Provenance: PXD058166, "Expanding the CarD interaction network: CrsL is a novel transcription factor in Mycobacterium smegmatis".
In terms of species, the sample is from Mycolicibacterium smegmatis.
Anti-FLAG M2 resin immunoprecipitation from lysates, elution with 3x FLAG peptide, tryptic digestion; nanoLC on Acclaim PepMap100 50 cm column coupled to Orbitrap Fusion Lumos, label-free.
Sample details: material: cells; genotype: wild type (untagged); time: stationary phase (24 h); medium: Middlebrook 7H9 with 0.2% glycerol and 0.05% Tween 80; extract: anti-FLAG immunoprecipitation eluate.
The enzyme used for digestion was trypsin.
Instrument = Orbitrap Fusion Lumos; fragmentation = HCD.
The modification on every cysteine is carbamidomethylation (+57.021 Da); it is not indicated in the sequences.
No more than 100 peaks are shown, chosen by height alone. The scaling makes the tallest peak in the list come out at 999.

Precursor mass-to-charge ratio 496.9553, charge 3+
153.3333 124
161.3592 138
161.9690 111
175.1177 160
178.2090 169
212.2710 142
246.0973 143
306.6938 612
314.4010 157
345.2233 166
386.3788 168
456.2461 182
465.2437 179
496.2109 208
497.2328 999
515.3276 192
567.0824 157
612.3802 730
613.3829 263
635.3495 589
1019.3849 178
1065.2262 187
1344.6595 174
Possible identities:
- HVLDVALEPGIGLR, probability 0.90
Mods: none
Mass error: -1.3 ppm
Intensity explained: 47%
Observed mass: 1487.844 Da
Order not shown by the fragments: H1-D4, V5-A6, L7-E8, G10-I11, G12-L13
Labelled peaks:
* 612.3802 = y6
* 306.6938 = y6++
* 635.3495 = b6
* 613.3829 = y6 iso1
* 515.3276 = y5
* 465.2437 = b4
* 345.2233 = y3
* 175.1177 = y1